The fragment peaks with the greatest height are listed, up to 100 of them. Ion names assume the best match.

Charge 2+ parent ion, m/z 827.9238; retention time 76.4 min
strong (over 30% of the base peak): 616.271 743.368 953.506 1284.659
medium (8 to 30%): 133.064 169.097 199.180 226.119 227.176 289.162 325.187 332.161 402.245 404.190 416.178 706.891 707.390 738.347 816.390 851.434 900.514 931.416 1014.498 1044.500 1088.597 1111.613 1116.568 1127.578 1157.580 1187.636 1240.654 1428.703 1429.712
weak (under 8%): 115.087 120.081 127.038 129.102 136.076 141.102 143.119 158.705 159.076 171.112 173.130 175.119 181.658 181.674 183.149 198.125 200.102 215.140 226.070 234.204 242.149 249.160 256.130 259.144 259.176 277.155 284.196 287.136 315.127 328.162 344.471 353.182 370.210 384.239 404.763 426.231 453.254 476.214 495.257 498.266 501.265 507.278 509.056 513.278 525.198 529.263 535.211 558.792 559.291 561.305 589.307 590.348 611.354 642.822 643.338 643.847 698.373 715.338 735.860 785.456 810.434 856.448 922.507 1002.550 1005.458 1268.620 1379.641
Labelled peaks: 175.12 y1 +R | 289.16 y3 +GG | 404.19 y4 +N[+0.9840] | 616.27 y6 +PD | 715.34 y7 +V | 816.39 y8 +T | 931.42 y9 +D | 1044.50 y10 +L | 1157.58 y11 +L | 171.11 b2 +VA | 242.15 b3 +A | 370.21 b4 +Q | 498.27 b5 +Q | 611.35 b6 +L | 1268.62 y12-NH3 | 353.18 b4-NH3 | 922.51 b9-H2O | 143.12 a2 | 328.16 internal-AQQ
Call: VAAQQLLDTVPDN[+0.9840]GGR
Conf.: firm
Modifications: deamidation on N13; Chemical formula: C69H115N21O26; Calculated monoisotopic mass: 1653.8322 Da; Precursor error: +0.5 ppm; Intensity explained: 21%; Source protein: Oxidative stress regulator AosR (aosR, P9WM25); Position in protein: 136-151; Organism: Mycobacterium tuberculosis

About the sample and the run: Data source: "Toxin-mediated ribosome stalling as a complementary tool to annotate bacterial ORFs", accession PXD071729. The sample was sourced from Mycobacterium tuberculosis H37Rv. The proteins had been digested by trypsin. These spectra were measured on Orbitrap Eclipse.